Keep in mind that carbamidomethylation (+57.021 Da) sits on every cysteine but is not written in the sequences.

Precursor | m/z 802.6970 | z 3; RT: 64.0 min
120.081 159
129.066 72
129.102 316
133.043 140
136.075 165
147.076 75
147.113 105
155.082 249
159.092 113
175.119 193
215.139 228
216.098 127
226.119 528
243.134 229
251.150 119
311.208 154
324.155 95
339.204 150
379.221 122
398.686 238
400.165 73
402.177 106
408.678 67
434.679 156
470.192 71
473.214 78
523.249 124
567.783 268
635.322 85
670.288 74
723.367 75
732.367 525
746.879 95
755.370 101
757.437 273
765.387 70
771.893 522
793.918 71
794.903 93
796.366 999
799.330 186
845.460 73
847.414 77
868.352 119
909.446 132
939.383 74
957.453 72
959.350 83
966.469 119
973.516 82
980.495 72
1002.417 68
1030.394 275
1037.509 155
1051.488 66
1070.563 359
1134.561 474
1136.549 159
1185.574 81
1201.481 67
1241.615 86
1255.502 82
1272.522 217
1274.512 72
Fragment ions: 120.081 -> imm(F) | 133.043 -> imm(C(cam)) | 175.119 -> y1 | 215.139 -> a2 | 226.119 -> internal APG | 243.134 -> b2 | 324.155 -> internal EPP | 339.204 -> internal PGAL | 398.686 -> y6 2+ | 523.249 -> internal PPEAQ | 567.783 -> y10 2+ | 670.288 -> internal PPEAQM(ox) | 732.367 -> y6-CH4SO | 796.366 -> y6 | 909.446 -> y7 | 973.516 -> y9-CH4SO | 980.495 -> y8 | 1037.509 -> y9 | 1070.563 -> y10-CH4SO | 1134.561 -> y10 | 1201.481 -> b10 | 1255.502 -> b11-NH3 | 1272.522 -> b11
Candidate peptides: {"LEPPEAQM(ox)ECAPGALPEM(ox)FTR": "90%"}
Mods: oxidation on M8 and oxidation on M18 | Molecular formula: C102H160N26O35S3 | Calculated monoisotopic mass: 2405.0702 Da | Mass error: -0.4 ppm | From protein: Cystatin kininogen-type domain-containing protein (kng1, A0A8P4KQN8) | Species: Dicentrarchus labrax | Stretches of unproven order: L1-E2, P3-C10, P16-T20

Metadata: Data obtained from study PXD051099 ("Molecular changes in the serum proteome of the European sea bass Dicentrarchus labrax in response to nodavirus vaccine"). Taxonomy: Dicentrarchus labrax. The sample: material: blood serum. enzyme=trypsin. Measurements were performed with Orbitrap Exploris 480 as the instrument.